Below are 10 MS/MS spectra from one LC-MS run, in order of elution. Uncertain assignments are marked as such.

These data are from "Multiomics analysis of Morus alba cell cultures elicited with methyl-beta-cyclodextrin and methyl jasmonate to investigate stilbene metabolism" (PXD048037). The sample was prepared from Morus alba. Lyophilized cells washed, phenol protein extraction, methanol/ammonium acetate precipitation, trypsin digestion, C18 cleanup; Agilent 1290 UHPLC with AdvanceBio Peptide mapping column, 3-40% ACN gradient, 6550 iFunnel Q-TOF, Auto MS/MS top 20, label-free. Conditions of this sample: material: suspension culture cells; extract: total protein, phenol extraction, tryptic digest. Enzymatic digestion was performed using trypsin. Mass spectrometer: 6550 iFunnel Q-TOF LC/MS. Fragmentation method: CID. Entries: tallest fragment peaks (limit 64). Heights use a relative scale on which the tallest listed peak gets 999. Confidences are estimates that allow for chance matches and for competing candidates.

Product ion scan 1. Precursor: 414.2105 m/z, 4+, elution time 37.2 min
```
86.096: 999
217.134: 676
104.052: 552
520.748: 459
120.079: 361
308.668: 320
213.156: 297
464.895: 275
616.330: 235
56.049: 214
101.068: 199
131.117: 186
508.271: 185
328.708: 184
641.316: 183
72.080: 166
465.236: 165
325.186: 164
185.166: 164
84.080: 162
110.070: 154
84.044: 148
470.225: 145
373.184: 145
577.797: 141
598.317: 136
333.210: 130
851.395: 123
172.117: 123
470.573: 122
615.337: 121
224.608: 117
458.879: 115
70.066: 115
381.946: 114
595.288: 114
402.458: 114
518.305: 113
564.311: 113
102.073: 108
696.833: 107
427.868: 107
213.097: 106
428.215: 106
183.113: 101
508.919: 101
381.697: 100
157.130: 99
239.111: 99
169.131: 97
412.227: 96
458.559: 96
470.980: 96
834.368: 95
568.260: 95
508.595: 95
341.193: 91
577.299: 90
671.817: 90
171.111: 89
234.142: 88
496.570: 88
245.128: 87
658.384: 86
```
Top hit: MLQGAITHQDFAGHK (very strong, 98%)
Modified residues: none | Protein match: Pirin-like protein (L484_021745, W9RWF5) | Neutral mass: 1652.813 Da | Order not shown by the fragments: G4-A5, H8-F11, G13-K15
Fragment ions: 86.096 -> immonium L/I | 217.134 -> a2 | 104.052 -> immonium M | 520.748 -> y9 2+ | 120.079 -> immonium F | 508.271 -> y14 3+ | 641.316 -> y12 2+ | 84.080 -> immonium K-NH3 | 110.070 -> immonium H | 84.044 -> immonium Q-NH3 | 470.225 -> y8 2+ | 373.184 -> b3 | 470.573 -> y13 3+ | 696.833 -> y13-NH3 2+ | 412.227 -> y4 | 341.193 -> y3 | 577.299 -> y10 2+ | 245.128 -> b2

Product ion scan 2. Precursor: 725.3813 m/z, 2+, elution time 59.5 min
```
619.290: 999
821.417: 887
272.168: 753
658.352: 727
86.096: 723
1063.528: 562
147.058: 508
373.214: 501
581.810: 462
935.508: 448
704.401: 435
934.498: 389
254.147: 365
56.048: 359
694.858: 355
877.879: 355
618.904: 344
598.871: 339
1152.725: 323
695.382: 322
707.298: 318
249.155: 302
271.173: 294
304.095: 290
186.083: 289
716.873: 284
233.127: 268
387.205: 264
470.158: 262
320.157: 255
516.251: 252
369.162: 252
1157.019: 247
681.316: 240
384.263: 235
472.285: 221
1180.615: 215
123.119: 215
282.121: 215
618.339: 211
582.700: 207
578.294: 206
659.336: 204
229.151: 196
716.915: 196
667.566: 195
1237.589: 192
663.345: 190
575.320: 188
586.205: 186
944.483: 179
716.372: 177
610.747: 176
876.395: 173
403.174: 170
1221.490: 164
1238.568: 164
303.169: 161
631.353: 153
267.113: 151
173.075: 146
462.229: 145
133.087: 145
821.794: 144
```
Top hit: no peptide assigned
Neutral mass: 1448.748 Da

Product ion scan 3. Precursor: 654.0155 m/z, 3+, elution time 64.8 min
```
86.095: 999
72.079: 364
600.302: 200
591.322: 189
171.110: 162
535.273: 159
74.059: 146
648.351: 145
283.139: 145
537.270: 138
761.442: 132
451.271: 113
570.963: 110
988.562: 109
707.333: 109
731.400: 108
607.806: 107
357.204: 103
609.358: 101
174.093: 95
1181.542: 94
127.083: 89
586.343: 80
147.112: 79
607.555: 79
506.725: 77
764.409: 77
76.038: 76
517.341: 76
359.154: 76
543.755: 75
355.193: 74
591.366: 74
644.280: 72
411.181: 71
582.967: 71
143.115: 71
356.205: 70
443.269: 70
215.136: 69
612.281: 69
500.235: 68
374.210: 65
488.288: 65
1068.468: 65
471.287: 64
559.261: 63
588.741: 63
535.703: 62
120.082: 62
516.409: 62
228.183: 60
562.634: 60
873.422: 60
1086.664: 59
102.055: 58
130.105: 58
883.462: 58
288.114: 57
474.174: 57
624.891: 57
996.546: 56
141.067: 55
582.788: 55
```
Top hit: VAEAEEK(carb)TAGGLLLTEASK (very weak, 35%) or something unlisted (moderate, 65%)
Neutral mass: 1959.025 Da
Fragment ions: 86.095 -> immonium L/I | 72.079 -> immonium V | 600.302 -> b12 2+ | 171.110 -> b2 | 535.273 -> y5 | 74.059 -> immonium T | 648.351 -> y6 | 761.442 -> y7 | 988.562 -> y10 | 147.112 -> y1 | 506.725 -> b10-NH3 2+ | 543.755 -> b11 2+ | 143.115 -> a2 | 500.235 -> b5 | 102.055 -> immonium E

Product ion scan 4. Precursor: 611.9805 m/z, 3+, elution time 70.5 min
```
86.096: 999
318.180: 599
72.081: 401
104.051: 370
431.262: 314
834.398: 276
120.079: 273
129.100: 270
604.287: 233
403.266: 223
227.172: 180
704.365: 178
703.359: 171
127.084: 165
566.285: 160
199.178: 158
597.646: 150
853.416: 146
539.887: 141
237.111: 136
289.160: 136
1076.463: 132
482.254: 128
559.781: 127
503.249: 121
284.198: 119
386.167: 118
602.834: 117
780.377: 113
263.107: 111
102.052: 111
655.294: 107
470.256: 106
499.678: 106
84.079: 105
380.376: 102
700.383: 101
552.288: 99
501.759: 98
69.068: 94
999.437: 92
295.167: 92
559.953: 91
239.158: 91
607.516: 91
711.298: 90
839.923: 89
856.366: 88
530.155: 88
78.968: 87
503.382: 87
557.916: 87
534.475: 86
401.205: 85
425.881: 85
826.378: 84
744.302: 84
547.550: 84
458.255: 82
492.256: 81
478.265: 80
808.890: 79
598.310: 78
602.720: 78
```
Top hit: LSKEEIEK(carb)MVQEAEK (weak, 40%) or something unlisted (weak, 60%)
Neutral mass: 1832.920 Da
Fragment ions: 86.096 -> immonium L/I | 72.081 -> immonium V | 104.051 -> immonium M | 834.398 -> y7 | 129.100 -> y1-H2O | 604.287 -> y5 | 703.359 -> y6 | 566.285 -> b9 2+ | 503.249 -> y8 2+ | 84.079 -> immonium K-NH3 | 700.383 -> b6 | 458.255 -> b4 | 492.256 -> b8-NH3 2+ | 808.890 -> y13-NH3 2+

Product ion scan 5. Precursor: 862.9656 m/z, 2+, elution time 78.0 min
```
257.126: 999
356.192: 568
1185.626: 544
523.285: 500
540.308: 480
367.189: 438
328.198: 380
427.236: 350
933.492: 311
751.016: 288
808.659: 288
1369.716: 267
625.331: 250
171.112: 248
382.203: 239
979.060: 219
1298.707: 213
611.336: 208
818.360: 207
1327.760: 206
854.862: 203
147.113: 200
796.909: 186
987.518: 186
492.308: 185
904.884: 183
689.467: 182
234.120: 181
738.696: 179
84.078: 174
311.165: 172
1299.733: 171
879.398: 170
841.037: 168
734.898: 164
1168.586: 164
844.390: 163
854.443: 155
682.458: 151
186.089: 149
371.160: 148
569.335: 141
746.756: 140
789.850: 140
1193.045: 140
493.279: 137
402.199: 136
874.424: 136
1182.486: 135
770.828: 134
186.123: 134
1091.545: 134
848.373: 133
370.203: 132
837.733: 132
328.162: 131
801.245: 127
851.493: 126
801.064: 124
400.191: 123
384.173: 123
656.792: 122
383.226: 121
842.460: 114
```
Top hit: ANAVALGNYLISK(carb)GYK (weak, 60%) or ANAVALGNYLISKGYK(carb) (very weak, 25%) or something unlisted (very weak, 15%)
Localization is not certain.
Protein match: Serine hydroxymethyltransferase (L484_026837, W9RUJ2) | Neutral mass: 1723.917 Da
Fragment ions (best match): 257.126 -> b3 | 356.192 -> b4 | 1185.626 -> y10 | 523.285 -> b6-NH3 | 540.308 -> b6 | 328.198 -> a4 | 427.236 -> b5 | 625.331 -> y5 | 1298.707 -> y11 | 147.113 -> y1 | 987.518 -> b10 | 734.898 -> y13 2+ | 1168.586 -> y10-NH3 | 854.443 -> precursor-NH3 2+ | 186.089 -> b2 | 851.493 -> y7

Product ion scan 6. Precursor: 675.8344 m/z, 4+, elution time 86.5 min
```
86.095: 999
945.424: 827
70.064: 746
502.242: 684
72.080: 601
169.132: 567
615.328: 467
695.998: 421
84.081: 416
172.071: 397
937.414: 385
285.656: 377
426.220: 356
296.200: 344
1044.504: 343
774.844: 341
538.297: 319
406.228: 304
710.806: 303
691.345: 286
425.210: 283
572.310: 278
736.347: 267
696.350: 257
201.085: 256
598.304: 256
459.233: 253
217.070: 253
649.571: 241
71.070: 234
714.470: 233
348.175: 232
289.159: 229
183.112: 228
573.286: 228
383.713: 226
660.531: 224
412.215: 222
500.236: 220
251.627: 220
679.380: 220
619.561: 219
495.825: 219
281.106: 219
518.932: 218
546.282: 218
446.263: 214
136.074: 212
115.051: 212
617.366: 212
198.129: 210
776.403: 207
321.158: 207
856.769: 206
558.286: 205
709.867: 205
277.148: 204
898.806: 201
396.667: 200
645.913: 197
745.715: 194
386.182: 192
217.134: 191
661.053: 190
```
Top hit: LC(cam)GK(carb)IPVGGNLQSFDYTAYFHNR (very weak, 25%) or (carb)-LC(cam)GKIPVGGNLQSFDYTAYFHNR (very weak, 10%) or something unlisted (moderate, 65%)
Localization is not certain.
Neutral mass: 2699.308 Da
Fragment ions (best match): 86.095 -> immonium L/I | 945.424 -> y16 2+ | 70.064 -> immonium P | 502.242 -> b4 | 72.080 -> immonium V | 615.328 -> b5 | 695.998 -> y18 3+ | 426.220 -> y3 | 774.844 -> y12 2+ | 538.297 -> int. PVGGNL | 406.228 -> b7 2+ | 710.806 -> y11 2+ | 425.210 -> int. PVGGN | 736.347 -> y5 | 598.304 -> b5-NH3 | 348.175 -> b6-NH3 2+ | 289.159 -> y2 | 573.286 -> y4 | 251.627 -> b4 2+ | 136.074 -> immonium Y

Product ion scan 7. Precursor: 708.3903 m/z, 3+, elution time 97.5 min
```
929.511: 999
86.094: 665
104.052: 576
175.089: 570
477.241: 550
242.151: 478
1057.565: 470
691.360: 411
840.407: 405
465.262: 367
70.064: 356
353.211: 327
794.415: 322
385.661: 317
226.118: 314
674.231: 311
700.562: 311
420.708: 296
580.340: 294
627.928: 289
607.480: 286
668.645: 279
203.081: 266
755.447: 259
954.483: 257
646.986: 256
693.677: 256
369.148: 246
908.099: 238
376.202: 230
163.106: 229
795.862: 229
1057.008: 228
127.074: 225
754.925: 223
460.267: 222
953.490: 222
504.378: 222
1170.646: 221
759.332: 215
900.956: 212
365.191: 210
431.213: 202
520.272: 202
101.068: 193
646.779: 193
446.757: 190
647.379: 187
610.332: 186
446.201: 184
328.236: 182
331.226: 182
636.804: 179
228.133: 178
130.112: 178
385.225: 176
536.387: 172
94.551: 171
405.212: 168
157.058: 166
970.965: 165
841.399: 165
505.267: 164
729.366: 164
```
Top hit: AMVQANPQILQPMLQE(me)LGK (very weak, 20%) or AMVQANPQILQPMLQELGK(me) (very weak, 10%) or something unlisted (moderate, 70%)
Localization is not certain.
Neutral mass: 2122.149 Da
Fragment ions (best match): 929.511 -> y8 | 86.094 -> immonium L/I | 104.052 -> immonium M | 175.089 -> a2 | 1057.565 -> y9 | 840.407 -> b8 | 465.262 -> y8 2+ | 70.064 -> immonium P | 580.340 -> int. PQILQ | 203.081 -> b2 | 754.925 -> y13 2+ | 460.267 -> y4 | 953.490 -> b9 | 1170.646 -> y10 | 520.272 -> y9-H2O 2+

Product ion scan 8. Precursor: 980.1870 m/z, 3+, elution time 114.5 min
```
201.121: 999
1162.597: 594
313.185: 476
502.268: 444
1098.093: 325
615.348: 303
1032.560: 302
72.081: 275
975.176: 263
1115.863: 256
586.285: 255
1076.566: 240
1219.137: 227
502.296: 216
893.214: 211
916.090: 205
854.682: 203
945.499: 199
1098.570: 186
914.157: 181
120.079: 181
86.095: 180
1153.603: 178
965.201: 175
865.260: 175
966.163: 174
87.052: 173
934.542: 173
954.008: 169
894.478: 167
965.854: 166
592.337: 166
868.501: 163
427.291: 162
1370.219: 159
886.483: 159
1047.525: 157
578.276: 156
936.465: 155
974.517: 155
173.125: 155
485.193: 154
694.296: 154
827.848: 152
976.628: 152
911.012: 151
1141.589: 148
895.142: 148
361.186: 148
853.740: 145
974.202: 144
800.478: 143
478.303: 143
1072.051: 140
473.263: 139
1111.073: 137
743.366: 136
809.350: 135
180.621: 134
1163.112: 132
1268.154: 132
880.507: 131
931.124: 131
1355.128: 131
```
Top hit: VTGMLLEMDQTEVLHLLESPEALKAK(carb) (very weak, 25%) or something unlisted (moderate, 75%)
Neutral mass: 2937.539 Da
Fragment ions: 201.121 -> b2 | 1162.597 -> y20 2+ | 502.268 -> b5 | 1098.093 -> y19 2+ | 615.348 -> b6 | 1032.560 -> y18 2+ | 72.081 -> immonium V | 1219.137 -> y21 2+ | 86.095 -> immonium L/I | 1153.603 -> y20-H2O 2+ | 868.501 -> y8-H2O | 886.483 -> y8 | 974.517 -> precursor-NH3 3+ | 173.125 -> a2 | 911.012 -> y16 2+

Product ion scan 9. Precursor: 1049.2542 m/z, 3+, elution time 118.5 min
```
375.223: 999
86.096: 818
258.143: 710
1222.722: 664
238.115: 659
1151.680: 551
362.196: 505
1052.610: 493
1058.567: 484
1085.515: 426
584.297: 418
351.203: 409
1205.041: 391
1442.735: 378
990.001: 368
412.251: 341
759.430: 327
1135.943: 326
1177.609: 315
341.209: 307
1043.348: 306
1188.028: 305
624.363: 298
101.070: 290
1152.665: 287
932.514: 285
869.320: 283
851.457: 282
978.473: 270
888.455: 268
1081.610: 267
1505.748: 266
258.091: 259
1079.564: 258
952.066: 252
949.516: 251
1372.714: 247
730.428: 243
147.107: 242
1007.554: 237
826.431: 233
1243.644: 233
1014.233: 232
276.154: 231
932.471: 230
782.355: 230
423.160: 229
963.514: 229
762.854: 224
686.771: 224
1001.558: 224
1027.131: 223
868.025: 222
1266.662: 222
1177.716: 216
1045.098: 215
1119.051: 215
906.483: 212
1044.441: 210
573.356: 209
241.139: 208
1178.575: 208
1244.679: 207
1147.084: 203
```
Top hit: LGADIVQK(carb)ALVAPASLIAQNAGIEGEVVVEK (very weak, 35%) or something unlisted (moderate, 65%)
Neutral mass: 3144.741 Da
Fragment ions: 375.223 -> y3 | 86.096 -> immonium L/I | 258.143 -> y2-H2O | 1222.722 -> b12 | 1151.680 -> b11 | 1052.610 -> b10 | 1058.567 -> y10 | 1442.735 -> y14 | 759.430 -> y7 | 101.070 -> immonium Q | 851.457 -> b8-NH3 | 888.455 -> y8 | 952.066 -> b19 2+ | 730.428 -> b15-H2O 2+ | 1243.644 -> y12 | 276.154 -> y2 | 1001.558 -> y9 | 573.356 -> y5

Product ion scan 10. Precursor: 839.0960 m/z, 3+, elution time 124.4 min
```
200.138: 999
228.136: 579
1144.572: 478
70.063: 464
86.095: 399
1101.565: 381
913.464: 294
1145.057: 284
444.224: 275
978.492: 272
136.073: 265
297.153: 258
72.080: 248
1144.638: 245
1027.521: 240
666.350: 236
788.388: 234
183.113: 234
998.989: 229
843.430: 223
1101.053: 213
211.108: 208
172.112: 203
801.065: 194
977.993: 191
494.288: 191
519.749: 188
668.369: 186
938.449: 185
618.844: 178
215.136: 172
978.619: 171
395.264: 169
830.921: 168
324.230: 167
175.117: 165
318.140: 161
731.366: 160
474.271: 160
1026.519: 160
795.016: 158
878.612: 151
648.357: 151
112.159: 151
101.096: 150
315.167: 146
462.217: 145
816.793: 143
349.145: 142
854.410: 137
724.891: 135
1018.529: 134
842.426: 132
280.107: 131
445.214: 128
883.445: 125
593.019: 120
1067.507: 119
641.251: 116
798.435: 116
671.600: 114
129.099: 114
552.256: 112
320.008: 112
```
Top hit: NLSFVEAASLPLAIETAYEGLER and a sodium ion in place of a proton (+21.982 Da), position not fixed by the fragments (weak, 40%) or something unlisted (weak, 60%)
Neutral mass: 2514.266 Da
Fragment ions: 200.138 -> a2 | 228.136 -> b2 | 1144.572 -> y21 2+ | 70.063 -> immonium P | 86.095 -> immonium L/I | 913.464 -> y17 2+ | 444.224 -> b4-H2O | 978.492 -> y18 2+ M+1 | 136.073 -> immonium Y | 297.153 -> b3-H2O | 72.080 -> immonium V | 1027.521 -> y19 2+ | 1101.053 -> y20 2+ | 211.108 -> b2-NH3 | 977.993 -> y18 2+ | 938.449 -> y8 | 395.264 -> int. LPLA | 324.230 -> int. LPL | 175.117 -> y1 | 474.271 -> y4 | 315.167 -> b3 | 1018.529 -> y19-H2O 2+ | 842.426 -> y15 2+ | 445.214 -> b4-NH3